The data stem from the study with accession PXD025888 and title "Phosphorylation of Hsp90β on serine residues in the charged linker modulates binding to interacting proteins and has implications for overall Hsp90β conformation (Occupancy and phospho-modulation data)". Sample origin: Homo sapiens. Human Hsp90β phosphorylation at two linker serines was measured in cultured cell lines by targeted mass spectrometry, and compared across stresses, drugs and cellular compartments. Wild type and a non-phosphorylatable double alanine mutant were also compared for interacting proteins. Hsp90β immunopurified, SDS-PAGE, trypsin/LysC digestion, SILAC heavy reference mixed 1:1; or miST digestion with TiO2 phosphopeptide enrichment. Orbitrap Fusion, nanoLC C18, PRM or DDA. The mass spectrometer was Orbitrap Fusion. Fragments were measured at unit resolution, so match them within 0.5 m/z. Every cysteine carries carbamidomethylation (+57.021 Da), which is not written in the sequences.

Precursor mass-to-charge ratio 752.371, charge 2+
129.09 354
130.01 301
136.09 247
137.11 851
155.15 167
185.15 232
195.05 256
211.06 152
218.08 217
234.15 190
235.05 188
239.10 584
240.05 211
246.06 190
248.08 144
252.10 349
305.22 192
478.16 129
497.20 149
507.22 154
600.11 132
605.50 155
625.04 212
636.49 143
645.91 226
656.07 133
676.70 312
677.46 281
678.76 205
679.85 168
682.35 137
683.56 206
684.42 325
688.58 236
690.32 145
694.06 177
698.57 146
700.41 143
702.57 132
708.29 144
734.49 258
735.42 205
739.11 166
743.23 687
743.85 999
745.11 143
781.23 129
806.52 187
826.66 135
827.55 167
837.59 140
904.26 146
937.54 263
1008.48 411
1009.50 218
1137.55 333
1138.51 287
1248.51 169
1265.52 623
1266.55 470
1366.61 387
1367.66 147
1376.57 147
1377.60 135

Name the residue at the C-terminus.
It is arginine (R).

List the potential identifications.
#1 HTQEAMEK[Label:13C(6)15N(2)]ENLR[Label:13C(6)15N(4)] (confident)

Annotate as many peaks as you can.
743.23 precursor-H2O++, 1265.52 y10, 239.10 b2, 1266.55 y10 iso1, 1008.48 y8, 1366.61 y11, 1137.55 y9, 1138.51 y9 iso1, 937.54 y7, 185.15 y1, 1009.50 y8 iso1, 806.52 y6, 211.06 a2, 1367.66 y11 iso1, 478.16 b4-H2O

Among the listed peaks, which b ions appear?
b2.